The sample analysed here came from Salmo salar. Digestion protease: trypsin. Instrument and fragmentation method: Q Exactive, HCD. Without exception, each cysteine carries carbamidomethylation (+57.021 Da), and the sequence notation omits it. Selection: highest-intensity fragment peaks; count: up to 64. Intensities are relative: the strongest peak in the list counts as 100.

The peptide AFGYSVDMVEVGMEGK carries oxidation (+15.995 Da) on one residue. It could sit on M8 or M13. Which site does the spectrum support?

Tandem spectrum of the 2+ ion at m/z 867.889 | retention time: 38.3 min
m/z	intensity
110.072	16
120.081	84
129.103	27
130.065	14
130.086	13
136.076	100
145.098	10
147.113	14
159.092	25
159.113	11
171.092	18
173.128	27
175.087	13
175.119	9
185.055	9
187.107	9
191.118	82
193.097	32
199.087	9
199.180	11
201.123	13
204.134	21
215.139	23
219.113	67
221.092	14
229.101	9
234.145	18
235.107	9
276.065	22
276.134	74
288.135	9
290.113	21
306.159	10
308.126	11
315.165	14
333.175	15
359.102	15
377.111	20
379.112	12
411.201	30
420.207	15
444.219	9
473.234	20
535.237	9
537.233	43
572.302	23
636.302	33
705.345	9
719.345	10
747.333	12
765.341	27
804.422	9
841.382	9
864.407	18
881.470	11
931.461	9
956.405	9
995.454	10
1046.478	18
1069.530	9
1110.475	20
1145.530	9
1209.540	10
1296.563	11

The modified site is M13, giving AFGYSVDMVEVGM[Oxidation]EGK. With the modification on M13 there is a fit to y5 at 537.233, y6 at 636.302 and y7 at 765.341; with it on M8 there is not.

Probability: 99%
Labelled peaks: [(120.08, "immonium F"), (129.10, "y1-H2O"), (130.09, "y1-NH3"), (136.08, "immonium Y"), (147.11, "y1"), (187.11, "y2-NH3"), (191.12, "a2"), (193.10, "int GY-CO"), (204.13, "y2"), (219.11, "b2"), (221.09, "int GY"), (276.13, "b3"), (290.11, "int GYS-H2O"), (308.13, "int GYS"), (315.17, "y3-H2O"), (333.18, "y3"), (473.23, "y5-CH4SO"), (537.23, "y5"), (572.30, "y6-CH4SO"), (636.30, "y6"), (747.33, "y7-H2O"), (765.34, "y7"), (864.41, "y8"), (995.45, "y9"), (1046.48, "y10-CH4SO"), (1110.48, "y10"), (1209.54, "y11")]